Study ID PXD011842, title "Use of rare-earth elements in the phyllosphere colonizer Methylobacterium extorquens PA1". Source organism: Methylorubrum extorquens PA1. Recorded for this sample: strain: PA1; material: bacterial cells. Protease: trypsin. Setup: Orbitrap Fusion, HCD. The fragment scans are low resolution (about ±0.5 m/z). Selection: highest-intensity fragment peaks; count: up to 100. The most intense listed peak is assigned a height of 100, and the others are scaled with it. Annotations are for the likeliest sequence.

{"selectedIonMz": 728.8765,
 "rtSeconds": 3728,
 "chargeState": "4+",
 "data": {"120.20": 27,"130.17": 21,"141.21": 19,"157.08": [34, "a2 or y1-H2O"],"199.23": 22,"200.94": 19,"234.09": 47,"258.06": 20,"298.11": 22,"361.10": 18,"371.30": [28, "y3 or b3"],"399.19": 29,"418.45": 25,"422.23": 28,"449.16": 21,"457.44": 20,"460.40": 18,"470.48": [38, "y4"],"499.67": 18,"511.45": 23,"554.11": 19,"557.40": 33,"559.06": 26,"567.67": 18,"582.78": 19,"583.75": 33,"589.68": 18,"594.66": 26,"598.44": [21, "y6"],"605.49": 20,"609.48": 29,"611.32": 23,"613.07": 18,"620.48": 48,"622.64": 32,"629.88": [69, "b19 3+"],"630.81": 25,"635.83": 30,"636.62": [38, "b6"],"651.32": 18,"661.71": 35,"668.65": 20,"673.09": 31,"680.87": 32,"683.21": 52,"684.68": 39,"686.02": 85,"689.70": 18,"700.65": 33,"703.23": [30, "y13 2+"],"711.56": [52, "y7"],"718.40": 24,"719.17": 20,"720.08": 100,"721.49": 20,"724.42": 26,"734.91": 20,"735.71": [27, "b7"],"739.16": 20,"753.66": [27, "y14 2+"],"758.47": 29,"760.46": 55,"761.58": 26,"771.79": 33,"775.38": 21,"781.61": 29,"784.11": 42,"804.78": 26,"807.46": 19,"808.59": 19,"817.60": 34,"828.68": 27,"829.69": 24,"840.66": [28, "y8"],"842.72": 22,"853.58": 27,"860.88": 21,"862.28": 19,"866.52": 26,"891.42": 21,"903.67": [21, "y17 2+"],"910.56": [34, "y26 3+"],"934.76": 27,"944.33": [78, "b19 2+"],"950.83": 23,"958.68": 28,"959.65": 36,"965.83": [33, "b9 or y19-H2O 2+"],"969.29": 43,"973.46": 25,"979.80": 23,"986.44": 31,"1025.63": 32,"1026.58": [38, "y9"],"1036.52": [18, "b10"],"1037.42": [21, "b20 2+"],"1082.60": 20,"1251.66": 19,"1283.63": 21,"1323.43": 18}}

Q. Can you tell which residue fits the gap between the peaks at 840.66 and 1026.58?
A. Here the gap is 185.92, a match for tryptophan (W) with its residue mass of 186.08.

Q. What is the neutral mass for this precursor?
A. The calculation (m/z − 1.00728) × 4 returns 2911.477 Da.

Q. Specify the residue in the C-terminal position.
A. That is arginine (R).

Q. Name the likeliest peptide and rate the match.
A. ALWGHAVETAAGKDTPSGHWEIAGVPVR
Confidence: very high